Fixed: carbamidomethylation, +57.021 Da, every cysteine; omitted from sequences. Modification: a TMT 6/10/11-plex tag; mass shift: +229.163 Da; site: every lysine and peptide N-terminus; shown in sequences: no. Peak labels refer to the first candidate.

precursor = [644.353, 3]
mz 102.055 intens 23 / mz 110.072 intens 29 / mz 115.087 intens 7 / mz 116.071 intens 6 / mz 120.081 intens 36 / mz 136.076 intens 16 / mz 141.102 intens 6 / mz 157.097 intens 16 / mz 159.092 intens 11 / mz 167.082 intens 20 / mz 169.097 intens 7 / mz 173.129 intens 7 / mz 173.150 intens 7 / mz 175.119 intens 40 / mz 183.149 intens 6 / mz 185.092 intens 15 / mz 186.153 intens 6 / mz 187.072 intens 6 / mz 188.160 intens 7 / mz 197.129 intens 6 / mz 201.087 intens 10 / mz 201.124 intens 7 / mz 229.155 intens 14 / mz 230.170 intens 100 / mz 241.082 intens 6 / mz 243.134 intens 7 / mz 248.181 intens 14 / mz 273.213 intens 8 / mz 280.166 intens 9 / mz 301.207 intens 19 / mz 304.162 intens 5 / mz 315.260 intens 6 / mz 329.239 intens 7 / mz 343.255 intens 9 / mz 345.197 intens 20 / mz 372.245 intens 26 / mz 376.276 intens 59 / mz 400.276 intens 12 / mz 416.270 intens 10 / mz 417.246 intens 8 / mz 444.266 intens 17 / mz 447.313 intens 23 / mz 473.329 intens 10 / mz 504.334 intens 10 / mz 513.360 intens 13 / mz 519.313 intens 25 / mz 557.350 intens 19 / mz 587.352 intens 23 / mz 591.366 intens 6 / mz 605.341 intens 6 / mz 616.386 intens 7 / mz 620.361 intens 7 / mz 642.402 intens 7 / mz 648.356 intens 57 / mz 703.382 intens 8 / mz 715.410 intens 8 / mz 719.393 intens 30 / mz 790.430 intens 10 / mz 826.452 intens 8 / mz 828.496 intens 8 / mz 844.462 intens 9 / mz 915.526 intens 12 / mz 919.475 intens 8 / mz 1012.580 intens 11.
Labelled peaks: y1 +R 175.119 | y2 +E 304.162 | y3 +L 417.246 | y5 +GL 587.352 | y6 +Q 715.410 | y7 +L 828.496 | y8 +S 915.526 | y9 +P 1012.580 | b1 +A 301.207 | b2 +A 372.245 | b3 +F 519.313 | b4 +E 648.356 | b5 +A 719.393 | b6 +A 790.430 | b7 +E 919.475 | a1 273.213 | a4 620.361 | immonium E 102.055 | immonium F 120.081 | cleaved tag 230.170
Shortlist:
1. AAFEAAEPSLQGLLER, probability 0.99
Modified residues: only the fixed ones | Molecular formula: C83[13C]4H140N21[15N]O27 | Calculated monoisotopic mass: 1930.0363 Da | Matched intensity: 48% | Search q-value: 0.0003 | Measured neutral mass: 1930.037 Da | Order taken from the database: G12-L13

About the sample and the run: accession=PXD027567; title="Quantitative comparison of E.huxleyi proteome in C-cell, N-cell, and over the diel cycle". Species: Emiliania huxleyi. Cells sonicated in SDS buffer, FASP/on-filter tryptic digest, TMT labelling, C18 desalting; nanoLC (EASY-nLC 1000, C18, 4 h gradient) on Q Exactive HF. The protein sample was treated with trypsin for digestion. The spectra come from Q Exactive HF, and fragmentation was by HCD.